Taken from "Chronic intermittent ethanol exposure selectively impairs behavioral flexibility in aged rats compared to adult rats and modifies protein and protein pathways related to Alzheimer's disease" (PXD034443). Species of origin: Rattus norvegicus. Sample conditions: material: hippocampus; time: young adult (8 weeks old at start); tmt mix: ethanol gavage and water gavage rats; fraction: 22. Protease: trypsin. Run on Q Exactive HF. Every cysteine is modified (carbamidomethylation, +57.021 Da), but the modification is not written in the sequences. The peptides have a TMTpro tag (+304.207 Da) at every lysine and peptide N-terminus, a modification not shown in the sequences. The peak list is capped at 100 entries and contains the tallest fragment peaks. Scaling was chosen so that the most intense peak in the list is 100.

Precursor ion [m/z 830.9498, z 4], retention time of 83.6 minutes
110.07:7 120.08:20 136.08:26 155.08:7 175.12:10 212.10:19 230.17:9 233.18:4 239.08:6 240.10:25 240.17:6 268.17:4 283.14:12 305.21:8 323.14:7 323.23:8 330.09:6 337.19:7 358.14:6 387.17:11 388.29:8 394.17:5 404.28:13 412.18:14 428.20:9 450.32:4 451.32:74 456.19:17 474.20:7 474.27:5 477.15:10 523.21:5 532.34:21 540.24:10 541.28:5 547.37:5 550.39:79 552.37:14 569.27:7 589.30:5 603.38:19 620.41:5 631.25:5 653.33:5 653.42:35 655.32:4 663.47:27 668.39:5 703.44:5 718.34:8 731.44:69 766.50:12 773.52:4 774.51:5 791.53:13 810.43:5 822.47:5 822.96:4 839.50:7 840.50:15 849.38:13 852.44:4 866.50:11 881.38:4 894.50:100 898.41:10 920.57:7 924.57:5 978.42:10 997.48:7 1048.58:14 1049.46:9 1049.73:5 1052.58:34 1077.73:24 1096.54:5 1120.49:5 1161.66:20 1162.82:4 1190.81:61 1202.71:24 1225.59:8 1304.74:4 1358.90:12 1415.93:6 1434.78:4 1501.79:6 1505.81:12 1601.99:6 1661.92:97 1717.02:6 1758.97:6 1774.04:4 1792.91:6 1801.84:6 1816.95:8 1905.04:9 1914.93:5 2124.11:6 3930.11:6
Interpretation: VQAQYPGICINNEVVEPNAEQIVK
Match confidence: confident
Alternative assignments: nothing close
Molecular formula: C134[13C]14H240N34[15N]4O45S
Cleavages seen: 14 of 23
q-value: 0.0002
Protein: Histamine N-methyltransferase (Hnmt, Q01984)
Residues: 74-97
Species: Rattus norvegicus
Order not fixed by the main ion series: P6-G7, C9-I10, N11-E16, P17-A19
What each peak is:
* 136.08 = imm Y
* 268.17 = internal PGI
* 283.14 = internal PNA
* 305.21 = cleaved tag
* 358.14 = internal NNE
* 404.28 = b(1)
* 412.18 = internal EPNA
* 428.20 = internal PGIC
* 451.32 = y(1)
* 532.34 = b(2)
* 540.24 = internal PNAEQ
* 541.28 = internal PGICI
* 550.39 = y(2)
* 603.38 = b(3)
* 655.32 = internal PGICIN
* 663.47 = y(3)
* 703.44 = a(4)
* 731.44 = b(4)
* 773.52 = y(4)-H2O
* 774.51 = y(4)-NH3
* 791.53 = y(4)
* 866.50 = a(5)
* 894.50 = b(5)
* 920.57 = y(5)
* 1048.58 = b(7)
* 1161.66 = b(8)
* 1202.71 = y(8)
* 1434.78 = b(10)